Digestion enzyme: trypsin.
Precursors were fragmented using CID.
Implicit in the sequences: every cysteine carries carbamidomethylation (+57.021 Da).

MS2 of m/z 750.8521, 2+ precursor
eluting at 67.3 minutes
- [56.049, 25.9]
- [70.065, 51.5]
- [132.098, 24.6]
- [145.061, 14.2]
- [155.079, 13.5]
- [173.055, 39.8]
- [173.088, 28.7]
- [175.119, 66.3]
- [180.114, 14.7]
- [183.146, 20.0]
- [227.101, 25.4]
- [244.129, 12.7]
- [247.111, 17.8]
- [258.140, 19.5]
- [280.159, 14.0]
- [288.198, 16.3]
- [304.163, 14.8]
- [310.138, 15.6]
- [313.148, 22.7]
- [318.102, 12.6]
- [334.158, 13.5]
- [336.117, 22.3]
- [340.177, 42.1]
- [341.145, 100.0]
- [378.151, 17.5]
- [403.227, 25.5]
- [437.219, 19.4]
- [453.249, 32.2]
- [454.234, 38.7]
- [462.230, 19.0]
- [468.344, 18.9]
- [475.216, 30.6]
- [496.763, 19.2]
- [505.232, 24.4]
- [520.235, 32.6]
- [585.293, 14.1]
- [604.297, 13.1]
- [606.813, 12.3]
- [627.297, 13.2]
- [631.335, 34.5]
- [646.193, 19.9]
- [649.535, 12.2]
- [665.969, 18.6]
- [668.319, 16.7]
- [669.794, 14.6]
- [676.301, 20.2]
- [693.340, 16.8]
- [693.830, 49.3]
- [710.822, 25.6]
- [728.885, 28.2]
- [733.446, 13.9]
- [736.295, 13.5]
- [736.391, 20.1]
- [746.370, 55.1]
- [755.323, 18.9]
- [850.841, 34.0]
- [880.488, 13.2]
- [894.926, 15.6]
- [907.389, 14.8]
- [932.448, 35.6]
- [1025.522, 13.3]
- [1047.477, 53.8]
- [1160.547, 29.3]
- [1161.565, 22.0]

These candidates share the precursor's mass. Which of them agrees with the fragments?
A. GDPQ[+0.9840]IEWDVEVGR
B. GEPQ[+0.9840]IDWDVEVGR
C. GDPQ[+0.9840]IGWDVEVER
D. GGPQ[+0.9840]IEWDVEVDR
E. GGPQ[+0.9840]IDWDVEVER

E, i.e. GGPQ[+0.9840]IDWDVEVER.

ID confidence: fairly confident
Interpreted peaks:
ion	m/z
b(4)	341.145
y(1)	175.119
y(6)	746.370
y(8)	1047.477
immonium P	70.065
y(11)^2+	693.830
b(5)	454.234
y(7)	932.448
y(5)	631.335
y(9)	1160.547
y(3)	403.227
a(4)	313.148
b(7)	755.323
y(2)	304.163